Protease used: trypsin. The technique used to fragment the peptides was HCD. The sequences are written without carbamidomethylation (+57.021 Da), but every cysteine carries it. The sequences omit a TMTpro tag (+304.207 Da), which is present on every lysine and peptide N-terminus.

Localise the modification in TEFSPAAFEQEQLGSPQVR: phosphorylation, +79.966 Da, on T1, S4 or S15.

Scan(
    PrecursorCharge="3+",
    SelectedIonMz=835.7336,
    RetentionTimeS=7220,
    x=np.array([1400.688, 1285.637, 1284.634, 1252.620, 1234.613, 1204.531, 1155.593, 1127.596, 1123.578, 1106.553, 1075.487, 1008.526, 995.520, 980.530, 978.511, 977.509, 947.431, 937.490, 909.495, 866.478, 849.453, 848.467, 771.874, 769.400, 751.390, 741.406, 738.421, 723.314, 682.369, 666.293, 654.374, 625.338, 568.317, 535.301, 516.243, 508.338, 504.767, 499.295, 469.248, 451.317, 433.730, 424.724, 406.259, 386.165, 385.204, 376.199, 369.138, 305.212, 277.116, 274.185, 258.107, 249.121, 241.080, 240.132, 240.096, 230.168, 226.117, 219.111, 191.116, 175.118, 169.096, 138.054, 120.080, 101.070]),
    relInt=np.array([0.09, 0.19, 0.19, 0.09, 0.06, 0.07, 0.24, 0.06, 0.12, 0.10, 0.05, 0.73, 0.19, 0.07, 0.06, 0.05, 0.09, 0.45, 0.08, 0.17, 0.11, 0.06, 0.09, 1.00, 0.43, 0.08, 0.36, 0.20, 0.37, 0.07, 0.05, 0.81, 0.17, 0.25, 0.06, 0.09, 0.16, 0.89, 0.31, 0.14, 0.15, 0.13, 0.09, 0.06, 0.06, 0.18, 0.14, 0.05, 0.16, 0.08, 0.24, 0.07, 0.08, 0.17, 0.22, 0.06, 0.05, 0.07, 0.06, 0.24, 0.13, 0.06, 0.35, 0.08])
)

b4 at 769.400, b6 at 937.490 and b7 at 1008.526 can be matched with the modification on S15, but not with it on S4. Ion(s) b4 at 769.400, b6 at 937.490 and b7 at 1008.526: match for S15, no match for T1. S15 carries the modification: TEFSPAAFEQEQLGS[+79.9663]PQVR.

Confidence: 99%
Fragment ions: {"immonium Q": 101.070, "immonium F": 120.080, "PA internal": 169.096, "y1": 175.118, "AF-CO internal": 191.116, "AF internal": 219.111, "PQ internal": 226.117, "EQ-H2O internal": 240.096, "PAA internal": 240.132, "EF-CO internal": 249.121, "EQ internal": 258.107, "y2": 274.185, "EF internal": 277.116, "tag ion": 305.212, "QEQ internal": 386.165, "b1": 406.259, "y4": 499.295, "PAAFE internal": 516.243, "b2": 535.301, "y5-H3PO4": 568.317, "y6-H3PO4": 625.338, "a3": 654.374, "y5": 666.293, "b3": 682.369, "y6": 723.314, "y7-H3PO4": 738.421, "a4": 741.406, "b4-H2O": 751.390, "b4": 769.400, "y8-H3PO4": 866.478, "a6": 909.495, "b6": 937.490, "y8-NH3": 947.431, "a7": 980.530, "y9-H3PO4": 995.520, "b7": 1008.526, "y9-H2O": 1075.487, "y10-H3PO4": 1123.578, "a8": 1127.596, "b8": 1155.593, "y10-NH3": 1204.531, "y11-H3PO4": 1252.620, "b9": 1284.634, "b9 iso1": 1285.637}